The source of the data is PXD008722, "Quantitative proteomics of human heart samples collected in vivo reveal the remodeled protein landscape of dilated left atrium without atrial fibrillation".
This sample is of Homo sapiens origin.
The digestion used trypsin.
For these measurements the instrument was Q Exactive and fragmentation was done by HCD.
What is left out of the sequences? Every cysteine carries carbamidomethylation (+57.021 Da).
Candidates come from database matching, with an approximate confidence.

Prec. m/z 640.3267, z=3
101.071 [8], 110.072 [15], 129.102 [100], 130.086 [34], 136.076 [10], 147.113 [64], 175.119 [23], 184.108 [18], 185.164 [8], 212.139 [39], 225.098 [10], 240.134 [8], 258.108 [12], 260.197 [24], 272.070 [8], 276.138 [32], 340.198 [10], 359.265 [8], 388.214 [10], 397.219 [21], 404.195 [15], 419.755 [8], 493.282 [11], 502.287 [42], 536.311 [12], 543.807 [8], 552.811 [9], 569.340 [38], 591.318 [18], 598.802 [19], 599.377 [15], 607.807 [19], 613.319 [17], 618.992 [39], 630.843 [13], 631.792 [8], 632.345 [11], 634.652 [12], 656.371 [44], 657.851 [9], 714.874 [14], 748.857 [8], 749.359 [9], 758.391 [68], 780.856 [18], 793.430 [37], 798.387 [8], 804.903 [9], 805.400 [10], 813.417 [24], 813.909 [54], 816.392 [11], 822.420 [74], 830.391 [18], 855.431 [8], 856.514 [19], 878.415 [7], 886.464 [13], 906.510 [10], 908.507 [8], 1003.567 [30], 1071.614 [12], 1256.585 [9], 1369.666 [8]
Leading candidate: M[Oxidation]KQSNNEANLREEVLK [0.99]
Modifications: oxidation on M1
Molecular formula: C78H135N25O29S
Theoretical neutral mass: 1917.9578 Da
Explained intensity: 55%
Cleavages seen: 9 of 15
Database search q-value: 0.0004
Protein match: Programmed cell death 6-interacting protein (PDCD6IP, Q8WUM4)
Residues: 639-654
Species: Homo sapiens
Observed mass: 1917.958 Da
Order taken from the database: N6-E7, A8-E13
Peak assignments: 101.07 [immonium Q]; 129.10 [y1-H2O]; 130.09 [y1-NH3]; 147.11 [y1]; 212.14 [b2-CH4SO]; 260.20 [y2]; 276.14 [b2]; 340.20 [b3-CH4SO]; 359.27 [y3]; 404.20 [b3]; 536.31 [y9^2]; 591.32 [y15^3]; 618.99 [precursor-CH4SO^3]; 634.65 [precursor-NH3^3]; 657.85 [y11^2]; 714.87 [y12^2]; 758.39 [y13^2]; 780.86 [b13^2]; 813.42 [y14-H2O^2]; 813.91 [y14-NH3^2]; 822.42 [y14^2]; 830.39 [b14^2]; 878.42 [b15-NH3^2]; 886.46 [y15^2]; 1071.61 [y9]
Probably co-isolated: SSTPLHSPSPIR, charge 2, m/z 639.84; its peaks: 175.12 [y1]; 569.34 [y5]; 656.37 [y6]; 793.43 [y7]; 906.51 [y8]; 1003.57 [y9]